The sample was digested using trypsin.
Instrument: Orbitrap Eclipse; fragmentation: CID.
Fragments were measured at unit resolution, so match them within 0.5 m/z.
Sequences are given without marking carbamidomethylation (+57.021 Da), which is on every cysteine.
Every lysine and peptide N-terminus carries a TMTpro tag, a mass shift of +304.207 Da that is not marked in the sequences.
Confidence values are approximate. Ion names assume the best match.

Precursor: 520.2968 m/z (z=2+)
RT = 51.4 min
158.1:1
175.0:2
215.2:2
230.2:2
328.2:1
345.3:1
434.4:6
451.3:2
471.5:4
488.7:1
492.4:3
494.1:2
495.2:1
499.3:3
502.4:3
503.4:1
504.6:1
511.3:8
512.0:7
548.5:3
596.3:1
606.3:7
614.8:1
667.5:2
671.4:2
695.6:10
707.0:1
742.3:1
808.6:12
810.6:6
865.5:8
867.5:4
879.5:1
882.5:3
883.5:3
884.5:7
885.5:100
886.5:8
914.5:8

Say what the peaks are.
175.0 = y1 +R | 345.3 = y3 +LG | 492.4 = y4 +F | 548.5 = b3 +GAD | 695.6 = b4 +F | 808.6 = b5 +L | 865.5 = b6 +G | 667.5 = a4 | 511.3 = precursor-H2O^2

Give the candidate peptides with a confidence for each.
GADFLGR (90%)